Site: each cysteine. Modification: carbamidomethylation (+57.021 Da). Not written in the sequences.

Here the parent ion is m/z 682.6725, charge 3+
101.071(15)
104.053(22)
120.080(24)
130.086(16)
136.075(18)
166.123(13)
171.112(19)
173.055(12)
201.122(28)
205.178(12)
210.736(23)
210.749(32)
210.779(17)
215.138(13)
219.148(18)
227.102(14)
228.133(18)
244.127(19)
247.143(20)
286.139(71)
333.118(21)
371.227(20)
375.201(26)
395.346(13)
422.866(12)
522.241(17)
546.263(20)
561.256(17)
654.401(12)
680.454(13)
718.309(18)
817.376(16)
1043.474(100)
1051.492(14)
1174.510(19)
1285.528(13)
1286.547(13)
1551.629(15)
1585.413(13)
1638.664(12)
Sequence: LGDIVFVQMPEVGDHFDK (confidence 90%)
Modifications: none; Elemental formula: C93H140N22O28S; Monoisotopic mass: 2044.9928 Da; Explained intensity: 60%; Bonds covered: 7 of 17; From protein: Glycine cleavage system H protein (LOC116300604, A0A6P8IEL1); Position in protein: 73-90; Observed mass: 2044.996 Da; Order not fixed by the main ion series: L1-G2, I4-Q8, P10-E11, G13-D14, H15-K18
Fragment annotation: Q immonium = 101.071, M immonium = 104.053, F immonium = 120.080, y1-NH3 = 130.086, b2 = 171.112, int GD = 173.055, int VF-CO = 219.148, int PE = 227.102, int VQ = 228.133, y2-H2O = 244.127, int VF = 247.143, b3 = 286.139, int FVQ = 375.201, y9 2+ = 522.241, y4 = 546.263, y6 = 718.309, y7 = 817.376, y9 = 1043.474, y10 = 1174.510, y11-NH3 = 1285.528

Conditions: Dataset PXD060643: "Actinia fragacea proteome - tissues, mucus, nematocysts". The sample is from Actinia fragacea. Digestion enzyme: trypsin. Instrument used: Q Exactive HF.